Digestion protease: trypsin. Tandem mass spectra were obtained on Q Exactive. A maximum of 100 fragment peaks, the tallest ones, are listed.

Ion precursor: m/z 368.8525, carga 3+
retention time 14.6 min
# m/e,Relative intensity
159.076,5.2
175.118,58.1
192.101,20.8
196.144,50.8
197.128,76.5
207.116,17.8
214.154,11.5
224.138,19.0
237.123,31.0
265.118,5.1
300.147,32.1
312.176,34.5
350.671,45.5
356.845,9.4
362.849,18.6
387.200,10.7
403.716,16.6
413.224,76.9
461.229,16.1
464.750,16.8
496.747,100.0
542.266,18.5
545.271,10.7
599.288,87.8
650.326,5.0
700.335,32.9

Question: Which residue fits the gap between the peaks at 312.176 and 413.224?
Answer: Difference 101.048, in line with threonine (T) (residue mass 101.048).

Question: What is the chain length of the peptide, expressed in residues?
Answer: 9 amino acid residues.

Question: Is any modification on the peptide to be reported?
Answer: No, none.

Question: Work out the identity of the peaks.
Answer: 159.076: internal TG | 175.118: y1+ | 207.116: y3++ | 214.154: a2+ | 224.138: b2-H2O+ | 237.123: internal YT-CO | 265.118: internal YT | 300.147: y5++ | 312.176: y2+ | 350.671: y6++ | 362.849: prec-H2O+++ | 387.200: b3-H2O+ | 413.224: y3+ | 542.266: y4+ | 545.271: b5-H2O+ | 599.288: y5+ | 700.335: y6+

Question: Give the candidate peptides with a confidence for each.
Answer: QIYTGETHR, probability 0.99

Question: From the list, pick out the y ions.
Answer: y1, y2, y3, y4, y5 and y6.

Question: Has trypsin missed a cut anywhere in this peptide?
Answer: Missed sites: 0.

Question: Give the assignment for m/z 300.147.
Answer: That peak, m/z 300.147, is y5++: the last 5 residues (GETHR), charge 2+.